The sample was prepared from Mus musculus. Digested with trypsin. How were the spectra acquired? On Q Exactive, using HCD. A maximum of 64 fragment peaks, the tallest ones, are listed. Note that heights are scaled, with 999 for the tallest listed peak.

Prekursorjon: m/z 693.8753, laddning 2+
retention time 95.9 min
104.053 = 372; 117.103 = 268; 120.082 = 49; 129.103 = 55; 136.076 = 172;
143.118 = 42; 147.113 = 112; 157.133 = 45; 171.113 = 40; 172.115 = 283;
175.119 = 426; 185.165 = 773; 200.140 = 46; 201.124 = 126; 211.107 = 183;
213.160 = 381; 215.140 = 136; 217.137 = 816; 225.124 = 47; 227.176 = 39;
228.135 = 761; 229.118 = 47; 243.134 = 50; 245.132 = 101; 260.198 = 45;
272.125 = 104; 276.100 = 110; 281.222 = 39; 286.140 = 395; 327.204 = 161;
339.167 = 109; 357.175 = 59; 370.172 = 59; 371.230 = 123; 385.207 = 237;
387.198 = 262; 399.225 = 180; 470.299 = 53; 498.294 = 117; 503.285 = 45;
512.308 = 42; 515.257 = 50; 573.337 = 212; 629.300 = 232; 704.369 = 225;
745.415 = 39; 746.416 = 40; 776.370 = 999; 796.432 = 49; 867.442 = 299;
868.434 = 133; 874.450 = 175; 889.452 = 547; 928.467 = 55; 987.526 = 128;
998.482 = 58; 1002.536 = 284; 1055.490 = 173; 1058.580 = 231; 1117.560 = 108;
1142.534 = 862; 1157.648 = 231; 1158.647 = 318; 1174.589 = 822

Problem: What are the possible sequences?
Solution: VLGDLIFNQPDR
ID confidence: very strong

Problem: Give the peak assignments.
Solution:
ion	m/z
Imm-F	120.082
y1+	175.119
a2+	185.165
b2+	213.160
LGD internal	286.140
y3-NH3+	370.172
b4+	385.207
y3+	387.198
LGDL internal	399.225
a5+	470.299
b5+	498.294
y4+	515.257
y5+	629.300
y6+	776.370
y7+	889.452
y8+	1002.536
y9+	1117.560
y10+	1174.589
Likely also present: MISGMYMGELVR, 2+, precursor 693.84. Ions: b2+ 245.132, y5+ 573.337, y7+ 867.442, y8+ 998.482, y10+ 1142.534